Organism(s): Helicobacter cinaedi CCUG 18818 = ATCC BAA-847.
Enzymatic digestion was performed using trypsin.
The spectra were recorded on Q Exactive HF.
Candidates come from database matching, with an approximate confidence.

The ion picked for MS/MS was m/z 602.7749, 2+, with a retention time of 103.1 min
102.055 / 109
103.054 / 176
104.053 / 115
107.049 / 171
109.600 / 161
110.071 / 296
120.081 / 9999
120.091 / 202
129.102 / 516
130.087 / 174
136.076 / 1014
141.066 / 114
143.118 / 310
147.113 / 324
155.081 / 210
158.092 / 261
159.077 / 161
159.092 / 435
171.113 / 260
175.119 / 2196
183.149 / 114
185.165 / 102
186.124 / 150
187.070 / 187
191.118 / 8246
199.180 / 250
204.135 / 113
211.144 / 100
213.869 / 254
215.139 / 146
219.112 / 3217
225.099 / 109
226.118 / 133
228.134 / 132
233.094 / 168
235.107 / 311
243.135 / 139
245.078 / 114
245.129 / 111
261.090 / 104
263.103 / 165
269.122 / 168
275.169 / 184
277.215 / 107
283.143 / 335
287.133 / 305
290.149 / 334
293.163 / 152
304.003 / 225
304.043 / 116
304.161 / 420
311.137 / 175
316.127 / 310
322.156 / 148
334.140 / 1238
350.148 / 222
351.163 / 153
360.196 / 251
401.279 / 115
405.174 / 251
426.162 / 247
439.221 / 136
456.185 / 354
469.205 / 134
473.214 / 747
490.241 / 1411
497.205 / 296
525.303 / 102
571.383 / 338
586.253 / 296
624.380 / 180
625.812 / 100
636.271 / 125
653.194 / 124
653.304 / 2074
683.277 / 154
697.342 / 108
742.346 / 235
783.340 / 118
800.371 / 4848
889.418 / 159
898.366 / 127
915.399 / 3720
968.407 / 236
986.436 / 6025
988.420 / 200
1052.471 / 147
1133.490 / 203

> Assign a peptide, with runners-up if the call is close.
AFADFYWER
Probability: 99%

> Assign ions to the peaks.
imm(E) = 102.055 | imm(F) = 120.081 | imm(Y) = 136.076 | y1-NH3 = 158.092 | internal AD-CO = 159.077 | imm(W) = 159.092 | y1 = 175.119 | internal AD = 187.070 | a2 = 191.118 | b2 = 219.112 | internal DF-CO = 235.107 | internal DF = 263.103 | internal FY-CO = 283.143 | y2-NH3 = 287.133 | b3 = 290.149 | y2 = 304.161 | internal FY = 311.137 | internal WE = 316.127 | internal YW-CO = 322.156 | internal FAD = 334.140 | internal YW = 350.148 | b4 = 405.174 | internal DFY = 426.162 | y3-NH3 = 473.214 | y3 = 490.241 | internal ADFY = 497.205 | y4-NH3 = 636.271 | y4 = 653.304 | y5-NH3 = 783.340 | y5 = 800.371 | y6-NH3 = 898.366 | y6 = 915.399 | y7 = 986.436

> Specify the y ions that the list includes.
y1, y2, y3, y4, y5, y6 and y7.

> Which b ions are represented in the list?
b2, b3 and b4.

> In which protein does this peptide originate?
Invasion antigen B (ciaB, A0AAI8MMN6), residues 665 to 673.